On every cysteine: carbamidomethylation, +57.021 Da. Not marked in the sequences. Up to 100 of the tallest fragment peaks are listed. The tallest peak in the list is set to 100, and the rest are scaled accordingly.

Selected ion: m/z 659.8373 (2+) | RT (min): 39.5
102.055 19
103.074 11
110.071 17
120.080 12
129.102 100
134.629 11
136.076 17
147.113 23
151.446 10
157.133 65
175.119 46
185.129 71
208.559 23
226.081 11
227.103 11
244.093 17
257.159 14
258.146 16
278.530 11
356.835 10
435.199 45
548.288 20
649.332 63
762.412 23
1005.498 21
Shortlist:
* LAENEITLCQK | very strong, 99%
Chemical formula: C55H95N15O20S; Share of listed intensity explained: 74%; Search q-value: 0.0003; Order not shown by the fragments: L1-A2, N4-E5, C9-Q10
Ion assignments: 102.055 is imm(E), 129.102 is y1-H2O, 147.113 is y1, 157.133 is a2, 185.129 is b2, 226.081 is internal-EN-H2O, 244.093 is internal-EN, 257.159 is y2-H2O, 258.146 is y2-NH3, 435.199 is y3, 548.288 is y4, 649.332 is y5, 762.412 is y6, 1005.498 is y8

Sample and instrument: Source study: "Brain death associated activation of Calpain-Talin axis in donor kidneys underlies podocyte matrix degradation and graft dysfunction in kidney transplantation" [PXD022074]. Sample organism: Homo sapiens. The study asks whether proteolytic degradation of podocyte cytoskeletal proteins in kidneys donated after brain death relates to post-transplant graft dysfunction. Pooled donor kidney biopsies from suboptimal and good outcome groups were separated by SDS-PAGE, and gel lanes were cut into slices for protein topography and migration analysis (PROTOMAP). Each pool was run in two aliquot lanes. Conditions of this sample: run type: fraction series; material: kidney cortex biopsy, pooled; fraction: gel slice 15. Enzymatic digestion was performed using trypsin. Analysis was carried out on Q Exactive HF.